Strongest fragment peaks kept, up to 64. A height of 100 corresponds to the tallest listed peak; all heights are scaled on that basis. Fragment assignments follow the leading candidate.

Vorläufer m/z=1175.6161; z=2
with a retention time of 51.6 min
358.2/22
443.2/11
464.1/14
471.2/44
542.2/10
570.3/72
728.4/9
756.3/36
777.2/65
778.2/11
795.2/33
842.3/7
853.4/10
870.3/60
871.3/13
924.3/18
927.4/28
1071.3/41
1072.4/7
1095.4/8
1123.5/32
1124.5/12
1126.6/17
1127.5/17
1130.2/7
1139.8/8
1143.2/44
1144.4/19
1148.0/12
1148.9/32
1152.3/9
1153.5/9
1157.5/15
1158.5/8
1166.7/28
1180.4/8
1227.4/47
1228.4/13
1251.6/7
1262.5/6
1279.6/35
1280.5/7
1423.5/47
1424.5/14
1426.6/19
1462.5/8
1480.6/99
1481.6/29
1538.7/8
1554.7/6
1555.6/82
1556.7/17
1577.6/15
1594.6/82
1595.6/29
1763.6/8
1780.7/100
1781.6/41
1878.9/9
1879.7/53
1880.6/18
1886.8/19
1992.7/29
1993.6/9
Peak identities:
358.2	b(1)
443.2	a(2)
464.1	y(4)
471.2	b(2)
542.2	a(3)
570.3	b(3)
728.4	a(4)
756.3	b(4)
777.2	y(6)-H2O
795.2	y(6)
842.3	a(5)
853.4	b(5)-NH3
870.3	b(5)
871.3	b(5) iso1
924.3	y(7)
927.4	b(6)
1071.3	y(8)
1072.4	y(8) iso1
1095.4	a(8)
1123.5	b(8)
1124.5	b(8) iso1
1152.3	y(9)-H2O
1166.7	precursor-H2O^2
1180.4	b(9)
1227.4	y(10)
1228.4	y(10) iso1
1251.6	a(10)
1262.5	b(10)-NH3
1279.6	b(10)
1280.5	b(10) iso1
1423.5	y(12)
1424.5	y(12) iso1
1426.6	b(11)
1462.5	y(13)-H2O
1480.6	y(13)
1481.6	y(13) iso1
1538.7	b(12)-NH3
1555.6	b(12)
1556.7	b(12) iso1
1577.6	y(14)-NH3
1594.6	y(14)
1595.6	y(14) iso1
1780.7	y(15)
1781.6	y(15) iso1
1879.7	y(16)
1880.6	y(16) iso1
1886.8	b(14)
Potential peptides:
#1 [TMT6plex]-QIVWNGPVGVFEW[Oxidation]EAFAR, probability 70%

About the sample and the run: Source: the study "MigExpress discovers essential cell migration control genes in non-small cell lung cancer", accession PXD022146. Origin (species): Homo sapiens. The digest was prepared with trypsin. Fragmentation: CID; instrument: Orbitrap Fusion Lumos. Expect fragment mass errors of up to 0.5 m/z.